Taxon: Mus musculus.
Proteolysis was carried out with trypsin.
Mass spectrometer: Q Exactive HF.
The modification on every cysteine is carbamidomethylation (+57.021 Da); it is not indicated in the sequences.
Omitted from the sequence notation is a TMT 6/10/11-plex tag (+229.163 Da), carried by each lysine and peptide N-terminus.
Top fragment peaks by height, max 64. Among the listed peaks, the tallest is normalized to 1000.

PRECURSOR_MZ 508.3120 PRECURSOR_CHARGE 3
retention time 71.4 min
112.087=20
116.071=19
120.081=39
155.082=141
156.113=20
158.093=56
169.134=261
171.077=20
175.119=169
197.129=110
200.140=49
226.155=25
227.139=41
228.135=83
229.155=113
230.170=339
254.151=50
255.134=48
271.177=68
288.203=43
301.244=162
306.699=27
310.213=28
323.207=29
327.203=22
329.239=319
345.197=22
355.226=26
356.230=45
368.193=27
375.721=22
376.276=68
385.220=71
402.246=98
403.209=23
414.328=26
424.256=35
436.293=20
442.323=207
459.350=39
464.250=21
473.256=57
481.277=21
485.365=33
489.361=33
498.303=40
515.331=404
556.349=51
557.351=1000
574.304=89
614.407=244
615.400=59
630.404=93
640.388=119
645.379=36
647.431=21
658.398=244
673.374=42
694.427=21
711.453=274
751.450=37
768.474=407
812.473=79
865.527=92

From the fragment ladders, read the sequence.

With a charge of 3+, the precursor at m/z 508.3120 amounts to 1521.914 Da as a neutral molecule.

y series | from C-terminus | start H2O + H+ (19.018):
y1 175.119: +156.101 = R
y2 288.203: +113.084 = L/I
y3 402.246: +114.043 = N
y4 515.331: +113.085 = L/I
y6 711.453: +196.122 = tentatively P + V, order unknown
y7 768.474: +57.021 = G
y8 865.527: +97.053 = P
What remains between the final y ion and the whole peptide (MH+)? 657.39 = an open gap

b ladder from the N-terminus, baseline proton = 1.007:
b1 329.239: +328.232 = V with the terminal +229.16
b2 442.323: +113.084 = L/I
b3 557.351: +115.028 = D
b4 658.398: +101.047 = T
b6 812.473: +154.075 = tentatively G + P, order unknown

Together the steps give VLDTPG[gap 196.122]LNLR, with each open stretch written as its mass. Each L may be isoleucine.

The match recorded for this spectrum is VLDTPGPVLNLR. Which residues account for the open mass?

The gap of 196.122 is PV, calculated 196.121.
Whole peptide: calculated 1521.908 Da, measured 1521.914.

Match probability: 99%
Interpreted peaks:
* 175.119 = y1
* 288.203 = y2
* 402.246 = y3
* 515.331 = y4
* 711.453 = y6
* 356.230 = y6++
* 768.474 = y7
* 865.527 = y8
* 329.239 = b1
* 442.323 = b2
* 557.351 = b3
* 658.398 = b4
* 812.473 = b6
* 158.093 = y1-NH3
* 271.177 = y2-NH3
* 385.220 = y3-NH3
* 498.303 = y4-NH3
* 694.427 = y6-NH3
* 751.450 = y7-NH3
* 640.388 = b4-H2O
* 301.244 = a1
* 414.328 = a2
* 630.404 = a4
* 155.082 = internal PG
* 169.134 = internal PV-CO
* 197.129 = internal PV
* 200.140 = internal LN-CO
* 228.135 = internal LN
* 254.151 = internal GPV
* 310.213 = internal PVL
* 327.203 = internal VLN
* 424.256 = internal PVLN
* 112.087 = imm. R-NH3
* 230.170 = cleaved tag